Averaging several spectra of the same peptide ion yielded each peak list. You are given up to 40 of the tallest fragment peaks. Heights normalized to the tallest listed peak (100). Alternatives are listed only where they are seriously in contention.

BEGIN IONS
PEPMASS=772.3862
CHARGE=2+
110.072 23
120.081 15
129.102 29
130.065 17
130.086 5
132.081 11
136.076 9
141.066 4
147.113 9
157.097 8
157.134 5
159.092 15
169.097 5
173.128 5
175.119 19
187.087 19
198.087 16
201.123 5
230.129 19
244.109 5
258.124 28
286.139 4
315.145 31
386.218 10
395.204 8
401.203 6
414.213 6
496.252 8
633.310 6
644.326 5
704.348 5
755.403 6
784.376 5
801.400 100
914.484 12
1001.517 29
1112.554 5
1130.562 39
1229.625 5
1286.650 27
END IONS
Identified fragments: 175.119: y1 +R; 395.204: y3 +GY; 496.252: y4 +T; 633.310: y5 +H; 704.348: y6 +A; 801.400: y7 +P; 401.203: y7++; 914.484: y8 +L; 1001.517: y9 +S; 1130.562: y10 +E; 1229.625: y11 +V; 1286.650: y12 +G; 258.124: b2 +AW; 315.145: b3 +G; 414.213: b4 +V; 784.376: y7-NH3; 1112.554: y10-H2O; 230.129: a2; 386.218: a4; 129.102: GV-CO internal; 157.097: GV internal; 169.097: PA internal; 173.128: SL-CO internal; 201.123: SL internal; 244.109: WG internal; 286.139: GVE internal; 110.072: immonium H; 136.076: immonium Y; 159.092: immonium W
Call: AWGVESLPAHTGYR, very strong
Mods: none; Calculated monoisotopic mass: 1542.7579 Da; Explained intensity: 81%; Cleavages seen: 11 of 13; From protein: Formate dehydrogenase H (fdhF, P07658); Location: 369-382

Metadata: The origin of the sample is Escherichia coli. Note that fragmentation was by HCD.